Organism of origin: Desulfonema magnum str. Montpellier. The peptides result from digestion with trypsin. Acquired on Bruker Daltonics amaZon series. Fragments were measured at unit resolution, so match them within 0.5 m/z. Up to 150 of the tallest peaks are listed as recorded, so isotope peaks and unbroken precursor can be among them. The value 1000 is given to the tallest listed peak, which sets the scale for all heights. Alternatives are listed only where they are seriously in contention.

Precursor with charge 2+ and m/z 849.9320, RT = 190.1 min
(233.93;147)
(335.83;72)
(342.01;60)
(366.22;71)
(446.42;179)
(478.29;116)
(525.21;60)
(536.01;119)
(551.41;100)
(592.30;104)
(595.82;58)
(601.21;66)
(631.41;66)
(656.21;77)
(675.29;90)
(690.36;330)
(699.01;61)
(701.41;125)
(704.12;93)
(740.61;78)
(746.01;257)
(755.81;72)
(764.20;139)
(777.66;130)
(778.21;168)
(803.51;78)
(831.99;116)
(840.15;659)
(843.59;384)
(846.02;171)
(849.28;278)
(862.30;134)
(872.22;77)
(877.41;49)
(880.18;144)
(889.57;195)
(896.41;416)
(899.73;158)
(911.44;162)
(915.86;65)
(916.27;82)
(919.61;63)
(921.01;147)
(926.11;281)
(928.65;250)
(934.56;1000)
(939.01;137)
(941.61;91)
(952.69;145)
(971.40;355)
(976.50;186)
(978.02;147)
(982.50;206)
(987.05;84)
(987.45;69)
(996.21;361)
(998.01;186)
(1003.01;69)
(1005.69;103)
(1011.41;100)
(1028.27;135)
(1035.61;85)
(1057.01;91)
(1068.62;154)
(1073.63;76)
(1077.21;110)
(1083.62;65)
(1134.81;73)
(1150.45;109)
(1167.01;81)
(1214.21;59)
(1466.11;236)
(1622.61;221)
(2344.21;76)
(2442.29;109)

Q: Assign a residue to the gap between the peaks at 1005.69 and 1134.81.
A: That is a gap of 129.12, so it matches glutamate (E) (residue mass 129.04).

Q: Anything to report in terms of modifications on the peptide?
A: Yes. To report: cyclisation to pyroglutamate on the N-terminus.

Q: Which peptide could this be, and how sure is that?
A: [Gln->pyro-Glu]-QPGVLSEAMLDELVSK
Assignment confidence: very high, 99%

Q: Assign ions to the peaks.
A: 233.93 [y2]; 446.42 [y4]; 690.36 [y6]; 803.51 [y7]; 934.56 [y8]; 1005.69 [y9]; 1134.81 [y10]; 746.01 [y14++]; 478.29 [b5]; 896.41 [b9]; 987.45 [y9-H2O]

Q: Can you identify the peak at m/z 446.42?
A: The ion y4 accounts for m/z 446.42: the last 4 residues (LVSK), charge 1+.

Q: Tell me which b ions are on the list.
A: b5 and b9.

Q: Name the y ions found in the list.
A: y2, y4, y6, y7, y8, y9, y10 and y14.